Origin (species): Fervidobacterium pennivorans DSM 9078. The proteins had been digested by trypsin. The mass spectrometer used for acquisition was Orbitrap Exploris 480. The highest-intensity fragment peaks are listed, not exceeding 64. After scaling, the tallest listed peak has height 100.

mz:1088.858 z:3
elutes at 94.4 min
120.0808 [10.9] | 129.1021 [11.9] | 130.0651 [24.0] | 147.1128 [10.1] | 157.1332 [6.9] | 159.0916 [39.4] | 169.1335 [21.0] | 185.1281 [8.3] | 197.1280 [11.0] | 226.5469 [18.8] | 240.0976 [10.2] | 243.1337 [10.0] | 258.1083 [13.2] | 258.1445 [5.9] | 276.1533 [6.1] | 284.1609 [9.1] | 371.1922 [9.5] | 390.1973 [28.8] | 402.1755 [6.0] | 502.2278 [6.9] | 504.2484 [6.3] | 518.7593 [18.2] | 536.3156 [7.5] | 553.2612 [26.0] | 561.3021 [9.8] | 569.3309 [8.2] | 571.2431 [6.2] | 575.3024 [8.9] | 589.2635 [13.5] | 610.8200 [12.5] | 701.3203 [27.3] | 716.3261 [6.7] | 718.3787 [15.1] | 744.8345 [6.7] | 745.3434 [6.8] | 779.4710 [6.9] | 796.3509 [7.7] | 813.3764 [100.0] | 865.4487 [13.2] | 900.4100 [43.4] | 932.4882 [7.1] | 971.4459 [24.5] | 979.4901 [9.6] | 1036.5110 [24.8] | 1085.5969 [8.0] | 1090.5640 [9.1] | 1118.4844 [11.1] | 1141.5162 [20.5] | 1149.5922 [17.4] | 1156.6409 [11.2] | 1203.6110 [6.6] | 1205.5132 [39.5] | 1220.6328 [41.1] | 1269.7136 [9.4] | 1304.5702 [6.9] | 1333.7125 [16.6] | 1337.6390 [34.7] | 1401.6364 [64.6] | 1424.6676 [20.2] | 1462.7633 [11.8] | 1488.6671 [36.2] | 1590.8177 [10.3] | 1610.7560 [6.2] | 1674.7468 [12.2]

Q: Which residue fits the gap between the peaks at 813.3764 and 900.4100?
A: The two peaks differ by 87.0336; this matches serine (S), residue mass 87.0320.

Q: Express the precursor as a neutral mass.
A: 3263.552 Da. Working: subtract the proton mass 1.00728 from the m/z, then multiply by 3.

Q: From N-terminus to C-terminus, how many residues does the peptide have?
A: A total of 28 residues.

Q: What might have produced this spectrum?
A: KM[Oxidation]IDTLFNGLAIEQWSPVSM[Oxidation]ASPYYNEK
Confidence: 99%
Alternatives: none

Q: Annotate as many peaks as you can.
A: 120.0808: imm F; 129.1021: y1-H2O; 147.1128: y1; 157.1332: int. LA-CO; 159.0916: imm W; 169.1335: int. PV-CO; 185.1281: int. LA; 197.1280: int. PV; 240.0976: int. EQ-H2O; 243.1337: int. IE; 258.1083: int. EQ; 258.1445: y2-H2O; 276.1533: y2; 284.1609: int. SPV; 371.1922: int. IEQ; 390.1973: y3; 402.1755: int. QWS; 504.2484: b4; 518.7593: b9++; 553.2612: y4; 575.3024: b10++; 589.2635: int. PVSM[Oxidation]AS; 610.8200: b11++; 701.3203: y12++; 716.3261: y5; 718.3787: b6; 744.8345: y13++; 796.3509: y6-NH3; 813.3764: y6; 865.4487: b7; 900.4100: y7; 971.4459: y8; 979.4901: b8; 1036.5110: b9; 1085.5969: b10-CH4SO; 1118.4844: y9; 1141.5162: y10-CH4SO; 1149.5922: b10; 1156.6409: b11-CH4SO; 1203.6110: b11-NH3; 1205.5132: y10; 1220.6328: b11; 1269.7136: b12-CH4SO; 1304.5702: y11; 1333.7125: b12; 1337.6390: y12-CH4SO; 1401.6364: y12; 1424.6676: y13-CH4SO; 1462.7633: b13; 1488.6671: y13; 1590.8177: b14; 1610.7560: y14-CH4SO; 1674.7468: y14

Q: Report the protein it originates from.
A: ABC-type dipeptide transport system, periplasmic component (Ferpe_1837, H9UEE5), residues 338 to 365.

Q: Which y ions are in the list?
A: y1, y2, y3, y4, y5, y6, y7, y8, y9, y10, y11, y12, y13 and y14.